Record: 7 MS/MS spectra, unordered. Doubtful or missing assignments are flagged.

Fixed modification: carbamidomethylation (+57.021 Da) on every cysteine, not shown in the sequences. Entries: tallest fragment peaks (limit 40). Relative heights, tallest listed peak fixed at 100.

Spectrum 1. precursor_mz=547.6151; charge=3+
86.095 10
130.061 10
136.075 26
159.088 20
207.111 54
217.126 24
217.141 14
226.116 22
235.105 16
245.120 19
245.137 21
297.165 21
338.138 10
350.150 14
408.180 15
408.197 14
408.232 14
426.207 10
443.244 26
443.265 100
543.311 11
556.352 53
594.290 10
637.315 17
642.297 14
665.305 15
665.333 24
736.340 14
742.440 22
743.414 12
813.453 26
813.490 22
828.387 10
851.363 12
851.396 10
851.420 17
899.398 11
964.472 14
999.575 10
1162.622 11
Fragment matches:
| m/z | ion |
|---|---|
| 86.095 | imm L/I |
| 136.075 | imm Y |
| 207.111 | a2 |
| 235.105 | b2 |
| 350.150 | YW internal |
| 408.197 | YPF internal |
| 443.265 | y4 |
| 556.352 | y5 |
| 642.297 | b5 |
| 742.440 | y6 |
| 813.453 | y7 |
| 828.387 | b6 |
| 851.396 | PFYWAW internal |
| 899.398 | b7 |
| 1162.622 | y9 |
Sequence: AYPFYWAWLPQAK - 99%

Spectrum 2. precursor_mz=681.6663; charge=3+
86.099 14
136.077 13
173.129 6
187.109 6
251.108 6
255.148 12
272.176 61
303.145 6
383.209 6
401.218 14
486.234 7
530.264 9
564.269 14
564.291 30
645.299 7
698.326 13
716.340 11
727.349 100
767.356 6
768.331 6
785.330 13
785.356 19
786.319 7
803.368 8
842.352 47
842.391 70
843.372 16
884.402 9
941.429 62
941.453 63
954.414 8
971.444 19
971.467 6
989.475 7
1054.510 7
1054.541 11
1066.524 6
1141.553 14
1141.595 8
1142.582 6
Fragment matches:
| m/z | ion |
|---|---|
| 136.077 | imm Y |
| 187.109 | b2 |
| 255.148 | y2-NH3 |
| 272.176 | y2 |
| 383.209 | y3-H2O |
| 401.218 | y3 |
| 530.264 | b5 |
| 564.269 | y4 |
| 727.349 | y5 |
| 785.330 | b8-H2O |
| 786.319 | b8-NH3 |
| 803.368 | b8 |
| 842.352 | y6 |
| 884.402 | b9-H2O |
| 941.429 | y7 |
| 971.444 | b10-H2O |
| 1054.510 | y8 |
| 1141.553 | y9 |
Sequence: VSNTQDASVSIVDYYEPR - 99%

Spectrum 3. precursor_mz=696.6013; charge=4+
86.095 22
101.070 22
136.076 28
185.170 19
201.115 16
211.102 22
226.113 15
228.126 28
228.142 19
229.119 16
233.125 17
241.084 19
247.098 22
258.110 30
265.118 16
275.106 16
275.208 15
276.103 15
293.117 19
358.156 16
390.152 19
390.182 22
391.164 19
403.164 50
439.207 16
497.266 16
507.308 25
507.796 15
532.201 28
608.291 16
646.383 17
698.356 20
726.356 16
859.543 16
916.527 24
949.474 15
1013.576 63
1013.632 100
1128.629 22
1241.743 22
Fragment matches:
| m/z | ion |
|---|---|
| 86.095 | imm L/I |
| 101.070 | imm Q |
| 136.076 | imm Y |
| 265.118 | a2 |
| 275.106 | b2-H2O |
| 275.208 | y2 |
| 293.117 | b2 |
| 403.164 | b3-H2O |
| 507.308 | y10++ |
| 532.201 | b4-H2O |
| 1128.629 | y11 |
Sequence: EYQEYNPYEVLNLDPGATVAEIKK - 60%

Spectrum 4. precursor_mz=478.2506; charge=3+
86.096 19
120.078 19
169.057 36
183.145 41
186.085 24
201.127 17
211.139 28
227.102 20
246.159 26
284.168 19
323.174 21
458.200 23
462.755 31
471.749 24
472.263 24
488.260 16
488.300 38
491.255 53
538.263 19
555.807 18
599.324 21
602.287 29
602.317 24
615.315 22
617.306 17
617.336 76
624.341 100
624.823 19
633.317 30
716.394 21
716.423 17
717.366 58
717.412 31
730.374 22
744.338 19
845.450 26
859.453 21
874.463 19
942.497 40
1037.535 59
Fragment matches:
| m/z | ion |
|---|---|
| 86.096 | imm L/I |
| 246.159 | y2 |
| 323.174 | b4 |
| 462.755 | y8-H2O++ |
| 471.749 | y8++ |
| 491.255 | b6 |
| 555.807 | y10++ |
| 599.324 | y5-H2O |
| 617.336 | y5 |
| 716.394 | y6 |
| 717.366 | b8 |
| 845.450 | y7 |
| 942.497 | y8 |
Sequence: GPPAPAPEVEELAR - 90%

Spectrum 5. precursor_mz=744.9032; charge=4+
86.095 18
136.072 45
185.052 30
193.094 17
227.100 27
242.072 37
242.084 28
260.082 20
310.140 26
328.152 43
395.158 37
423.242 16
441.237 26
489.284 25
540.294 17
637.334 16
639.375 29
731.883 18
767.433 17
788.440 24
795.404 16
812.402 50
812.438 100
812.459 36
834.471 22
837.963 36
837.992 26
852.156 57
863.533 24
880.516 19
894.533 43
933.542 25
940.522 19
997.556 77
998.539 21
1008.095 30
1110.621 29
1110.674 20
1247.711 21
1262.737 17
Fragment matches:
| m/z | ion |
|---|---|
| 86.095 | imm L/I |
| 185.052 | b2-H2O |
| 310.140 | PET-H2O internal |
| 328.152 | PET internal |
| 441.237 | PETL internal |
| 489.284 | y4 |
| 731.883 | y13++ |
| 788.440 | y14++ |
| 795.404 | y7-NH3 |
| 812.438 | y7 |
| 837.963 | y15++ |
| 852.156 | y23+++ |
| 894.533 | y16++ |
| 940.522 | y8 |
| 997.556 | y9 |
| 1008.095 | y18++ |
| 1110.621 | y10 |
| 1247.711 | y11 |
Sequence: DSGYPETLVNLIVLSQHLGKPPEVTNR - 90%

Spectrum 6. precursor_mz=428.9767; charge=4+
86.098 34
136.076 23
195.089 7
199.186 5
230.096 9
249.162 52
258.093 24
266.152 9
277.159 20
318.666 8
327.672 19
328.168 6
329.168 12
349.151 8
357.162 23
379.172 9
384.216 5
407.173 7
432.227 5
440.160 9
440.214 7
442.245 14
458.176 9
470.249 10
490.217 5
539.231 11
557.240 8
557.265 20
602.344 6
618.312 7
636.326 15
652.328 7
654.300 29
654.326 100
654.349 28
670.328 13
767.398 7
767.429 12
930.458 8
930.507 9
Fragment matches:
| m/z | ion |
|---|---|
| 86.098 | imm L/I |
| 136.076 | imm Y |
| 195.089 | GH internal |
| 230.096 | PC-CO internal |
| 258.093 | PC internal |
| 357.162 | PCV internal |
| 407.173 | PDGH internal |
| 440.160 | b4-H2O |
| 442.245 | y4 |
| 458.176 | b4 |
| 470.249 | PCVL internal |
| 539.231 | b5-H2O |
| 557.240 | b5 |
| 557.265 | y5 |
| 654.326 | y6 |
| 670.328 | b6 |
| 767.398 | y7 |
| 930.458 | y8 |
Sequence: EAPCVLIYIPDGHTK - 99%

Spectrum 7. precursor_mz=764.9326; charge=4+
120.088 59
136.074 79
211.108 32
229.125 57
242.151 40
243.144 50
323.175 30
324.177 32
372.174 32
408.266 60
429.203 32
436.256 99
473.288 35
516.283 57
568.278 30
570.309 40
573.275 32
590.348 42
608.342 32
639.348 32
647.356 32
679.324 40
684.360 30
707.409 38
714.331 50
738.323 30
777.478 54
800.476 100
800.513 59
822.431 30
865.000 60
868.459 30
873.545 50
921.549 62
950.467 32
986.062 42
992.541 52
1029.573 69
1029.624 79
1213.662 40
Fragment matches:
| m/z | ion |
|---|---|
| 211.108 | b2-H2O |
| 800.476 | y13++ |
| 865.000 | y14++ |
| 921.549 | y15++ |
| 986.062 | y16++ |
| 1029.573 | y17++ |
| 1029.624 | y8 |
Sequence: EVLNSITELSEIEPNVFLRPFLEVIR - 60%

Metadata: In terms of species, the sample is from Homo sapiens. Protein cleavage by trypsin. MS instrument: TripleTOF 5600.